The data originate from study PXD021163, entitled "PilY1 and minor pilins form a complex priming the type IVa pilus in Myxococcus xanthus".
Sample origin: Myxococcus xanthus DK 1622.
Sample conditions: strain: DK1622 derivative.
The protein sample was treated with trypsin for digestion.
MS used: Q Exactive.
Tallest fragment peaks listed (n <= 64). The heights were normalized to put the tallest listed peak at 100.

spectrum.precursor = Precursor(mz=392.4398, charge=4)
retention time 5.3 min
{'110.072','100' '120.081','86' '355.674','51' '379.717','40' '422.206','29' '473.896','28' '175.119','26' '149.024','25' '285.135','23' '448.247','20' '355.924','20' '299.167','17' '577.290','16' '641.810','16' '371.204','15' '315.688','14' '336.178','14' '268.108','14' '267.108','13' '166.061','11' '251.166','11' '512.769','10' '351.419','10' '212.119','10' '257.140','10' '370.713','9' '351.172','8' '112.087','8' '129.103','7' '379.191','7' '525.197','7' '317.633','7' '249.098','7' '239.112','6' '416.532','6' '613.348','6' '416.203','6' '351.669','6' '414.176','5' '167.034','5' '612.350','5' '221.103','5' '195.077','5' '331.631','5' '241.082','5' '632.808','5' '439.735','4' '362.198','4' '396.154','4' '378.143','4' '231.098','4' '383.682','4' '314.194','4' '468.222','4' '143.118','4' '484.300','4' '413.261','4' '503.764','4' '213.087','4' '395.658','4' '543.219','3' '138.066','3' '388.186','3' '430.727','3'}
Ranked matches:
* FHEEEHQEAVRR (firm)
Modified residues: none | Chemical formula: C66H99N23O22 | Calculated mass: 1565.7335 Da | Mass error: -2.2 ppm | Intensity explained: 73% | Protein match: Na+/H+ antiporter (MXAN_5112, Q1D257) | Position in protein: 466-477 | Organism: Myxococcus xanthus | Neutral mass: 1565.730 Da
Peak labels:
110.072: imm(H)
112.087: imm(R-NH3)
120.081: imm(F)
175.119: y1
239.112: internal HE-CO
249.098: internal HE-H2O
251.166: y4 2+
257.140: a2
267.108: internal HE
285.135: b2
299.167: y7 3+
314.194: y2-NH3
315.688: y5 2+
355.674: y11 4+
355.924: y11 4+ iso1
370.713: y6-H2O 2+
371.204: y6-NH3 2+
378.143: internal HEE-H2O
379.717: y6 2+
388.186: precursor-NH3 4+
396.154: internal HEE
413.261: y3-NH3
414.176: b3
439.735: y7-NH3 2+
448.247: y7 2+
473.896: y11 3+
484.300: y4-NH3
503.764: y8-H2O 2+
512.769: y8 2+
525.197: b8-NH3 2+
543.219: b4
577.290: y9 2+
613.348: y5-NH3
632.808: y10-H2O 2+
641.810: y10 2+